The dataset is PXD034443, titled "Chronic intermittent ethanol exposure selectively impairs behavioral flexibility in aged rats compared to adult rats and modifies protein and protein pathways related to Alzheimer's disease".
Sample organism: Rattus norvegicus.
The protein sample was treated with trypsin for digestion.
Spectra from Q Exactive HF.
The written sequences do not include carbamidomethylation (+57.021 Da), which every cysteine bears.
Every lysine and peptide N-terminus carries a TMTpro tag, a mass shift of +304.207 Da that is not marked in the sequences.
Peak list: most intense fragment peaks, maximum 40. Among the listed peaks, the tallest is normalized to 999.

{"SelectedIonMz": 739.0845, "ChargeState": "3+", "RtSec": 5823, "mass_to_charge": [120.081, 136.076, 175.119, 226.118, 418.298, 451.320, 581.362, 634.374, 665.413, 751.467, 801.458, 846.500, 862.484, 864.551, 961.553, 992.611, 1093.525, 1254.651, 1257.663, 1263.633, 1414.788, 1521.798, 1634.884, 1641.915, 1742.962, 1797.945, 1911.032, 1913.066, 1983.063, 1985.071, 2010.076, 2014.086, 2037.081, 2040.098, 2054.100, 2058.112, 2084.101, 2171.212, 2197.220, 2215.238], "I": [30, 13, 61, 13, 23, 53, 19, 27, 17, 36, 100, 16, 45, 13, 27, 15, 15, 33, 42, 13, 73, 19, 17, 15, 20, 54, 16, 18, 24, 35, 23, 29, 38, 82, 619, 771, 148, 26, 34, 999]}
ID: LYIGLAGLATDVQTVAQR with a sodium ion in place of a proton (+21.982 Da) (unlocalised), possible
Measured neutral mass: 2214.232 Da
Fragment ions: 175.12 -> y1+ +R | 801.46 -> y7+ | 1521.80 -> y15+ | 1634.88 -> y16+ +I | 1797.95 -> y17+ +Y | 418.30 -> b1+ +L | 581.36 -> b2+ +Y | 751.47 -> b4+ +IG | 864.55 -> b5+ +L | 992.61 -> b7+ +AG | 1414.79 -> b11+ | 1641.92 -> b13+ +VQ | 1742.96 -> b14+ +T | 1913.07 -> b16+ +VA | 1093.53 -> y10-NH3+ | 1263.63 -> y12-NH3+ | 2215.24 -> parent+ | 136.08 -> Y immonium